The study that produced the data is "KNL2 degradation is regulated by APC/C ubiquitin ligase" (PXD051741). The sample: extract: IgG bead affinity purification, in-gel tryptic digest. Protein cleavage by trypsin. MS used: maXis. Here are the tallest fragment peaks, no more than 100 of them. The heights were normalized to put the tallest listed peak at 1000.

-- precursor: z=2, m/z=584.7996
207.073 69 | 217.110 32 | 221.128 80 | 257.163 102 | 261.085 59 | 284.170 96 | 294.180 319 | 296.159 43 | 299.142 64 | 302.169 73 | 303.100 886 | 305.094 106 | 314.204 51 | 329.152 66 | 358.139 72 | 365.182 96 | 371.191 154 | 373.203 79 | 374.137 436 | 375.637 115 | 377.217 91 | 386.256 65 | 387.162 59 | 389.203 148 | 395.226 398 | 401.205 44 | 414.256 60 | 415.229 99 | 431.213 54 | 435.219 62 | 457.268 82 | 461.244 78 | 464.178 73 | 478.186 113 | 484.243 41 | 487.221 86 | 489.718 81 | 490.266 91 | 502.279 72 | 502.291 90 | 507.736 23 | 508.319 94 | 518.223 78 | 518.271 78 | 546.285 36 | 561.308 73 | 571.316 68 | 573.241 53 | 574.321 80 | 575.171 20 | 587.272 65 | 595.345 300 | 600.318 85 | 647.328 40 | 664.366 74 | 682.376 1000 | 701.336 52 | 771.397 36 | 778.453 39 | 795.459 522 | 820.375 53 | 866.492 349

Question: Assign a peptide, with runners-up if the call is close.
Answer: (ac)-MEALSSLTFK [very strong, 99%]

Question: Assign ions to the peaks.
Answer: y(2) = 294.180; y(3) = 395.226; y(5) = 595.345; y(6) = 682.376; y(7) = 795.459; y(8) = 866.492; b(2) = 303.100; b(3) = 374.137; b(4) = 487.221; y(3)-H2O = 377.217; y(6)-H2O = 664.366; SLT internal = 302.169; SSLT internal = 389.203; EALS internal = 401.205

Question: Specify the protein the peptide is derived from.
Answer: Plant UBX domain-containing protein 11 (PUX11, Q9ZW74), residues 1 to 10 (other genes whose proteins hold it: 1).

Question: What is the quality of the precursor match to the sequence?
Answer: The calculated m/z is 584.7996, so the error is +0.1 ppm.

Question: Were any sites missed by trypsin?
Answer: No, none.